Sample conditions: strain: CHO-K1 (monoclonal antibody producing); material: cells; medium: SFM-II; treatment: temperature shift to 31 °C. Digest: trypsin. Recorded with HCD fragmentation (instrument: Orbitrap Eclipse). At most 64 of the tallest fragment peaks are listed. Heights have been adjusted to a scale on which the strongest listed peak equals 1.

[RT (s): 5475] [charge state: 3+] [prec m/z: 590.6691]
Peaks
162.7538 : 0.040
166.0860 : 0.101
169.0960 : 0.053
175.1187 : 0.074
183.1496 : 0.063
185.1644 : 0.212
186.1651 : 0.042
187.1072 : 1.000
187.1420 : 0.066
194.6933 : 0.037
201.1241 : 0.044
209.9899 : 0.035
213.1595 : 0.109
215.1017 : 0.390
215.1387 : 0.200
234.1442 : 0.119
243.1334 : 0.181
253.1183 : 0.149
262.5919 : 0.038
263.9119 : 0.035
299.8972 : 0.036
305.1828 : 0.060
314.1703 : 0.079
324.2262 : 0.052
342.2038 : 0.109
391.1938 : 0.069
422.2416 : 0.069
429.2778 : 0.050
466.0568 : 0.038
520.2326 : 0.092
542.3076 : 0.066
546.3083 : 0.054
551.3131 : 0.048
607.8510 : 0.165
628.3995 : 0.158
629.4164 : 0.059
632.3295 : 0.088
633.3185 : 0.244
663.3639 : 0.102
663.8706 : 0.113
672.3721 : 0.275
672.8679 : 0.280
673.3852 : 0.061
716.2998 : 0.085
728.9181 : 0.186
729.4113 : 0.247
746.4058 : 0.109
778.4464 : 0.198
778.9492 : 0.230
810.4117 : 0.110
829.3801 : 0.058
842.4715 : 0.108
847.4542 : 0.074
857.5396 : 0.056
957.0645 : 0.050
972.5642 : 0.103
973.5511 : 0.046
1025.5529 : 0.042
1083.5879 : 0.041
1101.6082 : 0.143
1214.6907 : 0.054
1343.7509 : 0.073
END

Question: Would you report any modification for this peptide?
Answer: No.

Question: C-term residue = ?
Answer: That is lysine (K).

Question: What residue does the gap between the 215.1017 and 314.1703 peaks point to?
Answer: For a gap of 99.0686, the match is valine (V), with residue mass 99.0684.

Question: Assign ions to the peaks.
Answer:
internal VI-CO 185.1644
a2 187.1072
y4-NH3(2+) 201.1241
internal VI 213.1595
b2 215.1017
internal IE-CO 215.1387
y2 234.1442
internal IE 243.1334
y3 305.1828
b3 314.1703
internal PLL 324.2262
internal VIE 342.2038
y8(2+) 429.2778
y10-H2O(2+) 542.3076
y10(2+) 551.3131
y11(2+) 607.8510
y6 628.3995
y12-H2O(2+) 663.3639
y12-NH3(2+) 663.8706
y12(2+) 672.3721
y12(2+) iso1 672.8679
y13(2+) 728.9181
y14(2+) 778.4464
y14(2+) iso1 778.9492
y8 857.5396
y9 972.5642
y10-H2O 1083.5879
y10 1101.6082
y11 1214.6907
y12 1343.7509

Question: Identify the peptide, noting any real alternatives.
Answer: DVVIEIEDTKPLLASK [0.99]

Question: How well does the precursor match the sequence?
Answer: From the calculated m/z, 590.6680, an error of +1.8 ppm follows.